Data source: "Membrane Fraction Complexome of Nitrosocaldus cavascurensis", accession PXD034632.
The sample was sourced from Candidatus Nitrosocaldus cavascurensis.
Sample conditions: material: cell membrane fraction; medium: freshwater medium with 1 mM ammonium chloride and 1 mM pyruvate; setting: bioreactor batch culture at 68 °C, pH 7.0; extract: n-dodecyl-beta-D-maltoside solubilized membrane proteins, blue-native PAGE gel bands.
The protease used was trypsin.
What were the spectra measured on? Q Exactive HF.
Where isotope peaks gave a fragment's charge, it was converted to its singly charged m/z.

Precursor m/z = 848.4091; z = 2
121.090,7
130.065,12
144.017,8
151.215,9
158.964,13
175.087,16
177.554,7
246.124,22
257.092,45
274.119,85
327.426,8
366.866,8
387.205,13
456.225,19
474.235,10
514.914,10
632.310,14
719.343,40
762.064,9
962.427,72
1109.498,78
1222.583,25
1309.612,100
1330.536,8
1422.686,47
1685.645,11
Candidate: AW[+15.9949]ISLFNESTNAGNR
Match probability: 75%
Precursor neutral mass: 1694.804 Da
Fragment assignments: {"y_6": 632.310, "y_7": 719.343, "y_9": 962.427, "y_10": 1109.498, "y_11": 1222.583, "y_12": 1309.612, "y_13": 1422.686, "b_2": 274.119, "b_3": 387.205, "b_4": 474.235, "b_4-H2O": 456.225, "a_2": 246.124}